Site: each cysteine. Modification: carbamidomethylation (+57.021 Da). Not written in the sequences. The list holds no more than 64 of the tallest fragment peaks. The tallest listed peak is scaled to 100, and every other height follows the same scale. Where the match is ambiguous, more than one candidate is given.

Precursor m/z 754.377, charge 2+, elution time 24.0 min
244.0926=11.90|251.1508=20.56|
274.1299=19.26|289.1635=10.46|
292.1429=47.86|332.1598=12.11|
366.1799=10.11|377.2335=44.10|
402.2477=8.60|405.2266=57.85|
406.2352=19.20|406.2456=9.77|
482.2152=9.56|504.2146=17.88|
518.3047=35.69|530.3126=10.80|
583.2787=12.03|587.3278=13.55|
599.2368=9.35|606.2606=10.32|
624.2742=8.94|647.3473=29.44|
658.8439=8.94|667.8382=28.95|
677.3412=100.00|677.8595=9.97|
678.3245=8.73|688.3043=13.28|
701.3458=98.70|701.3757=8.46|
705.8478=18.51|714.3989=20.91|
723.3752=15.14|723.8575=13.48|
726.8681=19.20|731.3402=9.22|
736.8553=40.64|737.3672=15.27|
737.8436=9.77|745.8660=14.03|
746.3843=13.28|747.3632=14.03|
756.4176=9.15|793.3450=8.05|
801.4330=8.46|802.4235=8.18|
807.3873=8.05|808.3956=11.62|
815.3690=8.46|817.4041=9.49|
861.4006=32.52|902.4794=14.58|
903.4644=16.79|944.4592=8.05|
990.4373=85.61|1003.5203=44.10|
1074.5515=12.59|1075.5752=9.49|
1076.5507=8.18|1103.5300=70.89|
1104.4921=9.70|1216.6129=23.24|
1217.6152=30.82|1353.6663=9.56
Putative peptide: GPHIIECNANINR
Reliability: near certain, 99%
Close rivals: none found
PTMs: only the fixed ones | Calculated mass: 1506.7361 Da | Intensity explained: 49% | Cleavages seen: 9 of 12 | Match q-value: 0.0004 | Neutral mass: 1506.739 Da | Residues the ladder does not order: G1-P2, A9-N10, N12-R13
Assigned peaks: y11 2+ = 677.3412, y8 = 990.4373, y9 = 1103.5300, b4 = 405.2266, b3 = 292.1429, a4 = 377.2335, b5 = 518.3047, y7 = 861.4006, y10 isotope = 1217.6152, b6 = 647.3473, y10 = 1216.6129, int. HI = 251.1508, b3-H2O = 274.1299, parent-NH3 2+ = 745.8660, y5 = 587.3278, y2 = 289.1635, y11 = 1353.6663, y3 = 402.2477, y6 = 701.3757, b7 = 807.3873

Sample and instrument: Derived from Adineta vaga. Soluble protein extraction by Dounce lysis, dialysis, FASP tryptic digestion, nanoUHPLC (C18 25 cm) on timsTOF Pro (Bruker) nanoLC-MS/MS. Sample details: material: whole animal soluble protein extract. The proteins had been digested by trypsin. MS instrument: timsTOF Pro.